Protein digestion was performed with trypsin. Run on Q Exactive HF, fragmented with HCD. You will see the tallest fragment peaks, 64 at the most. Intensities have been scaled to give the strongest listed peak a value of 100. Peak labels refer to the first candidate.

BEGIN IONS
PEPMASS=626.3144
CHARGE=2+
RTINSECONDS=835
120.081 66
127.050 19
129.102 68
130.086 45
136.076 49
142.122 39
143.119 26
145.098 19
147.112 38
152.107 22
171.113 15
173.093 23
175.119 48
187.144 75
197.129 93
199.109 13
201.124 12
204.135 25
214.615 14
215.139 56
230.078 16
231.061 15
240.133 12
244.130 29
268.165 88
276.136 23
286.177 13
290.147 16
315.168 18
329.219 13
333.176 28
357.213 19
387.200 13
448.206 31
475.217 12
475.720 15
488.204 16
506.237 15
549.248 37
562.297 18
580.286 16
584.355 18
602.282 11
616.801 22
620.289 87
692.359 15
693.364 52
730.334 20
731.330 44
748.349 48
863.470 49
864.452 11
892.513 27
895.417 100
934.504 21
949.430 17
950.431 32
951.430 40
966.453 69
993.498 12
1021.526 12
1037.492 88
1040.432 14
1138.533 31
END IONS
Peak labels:
  147.11 y1
  204.14 y2
  333.18 y3
  448.21 y4
  549.25 y5
  620.29 y6
  748.35 y7
  895.42 y8
  966.45 y9
  1037.49 y10
  1138.53 y11
  215.14 b2
  286.18 b3
  357.21 b4
  129.10 y1-H2O
  130.09 y1-NH3
  315.17 y3-H2O
  602.28 y6-H2O
  730.33 y7-H2O
  949.43 y9-NH3
  475.22 y9-NH3^2
  197.13 b2-H2O
  268.17 b3-H2O
  187.14 a2
  329.22 a4
  145.10 TA-CO internal
  173.09 TA internal
  244.13 TAA internal
  276.14 FQ internal
  120.08 imm(F)
Putative peptide: LTAAFQATDEGK
Chance of being right: 99%
Runners-up: -
PTMs: none
Chemical formula: C54H86N14O20
Calculated monoisotopic mass: 1250.6143 Da
Mass error: -0.0 ppm
Matched intensity: 62%
Cleavages seen: 11 of 11
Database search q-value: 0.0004
Residues the ladder does not order: none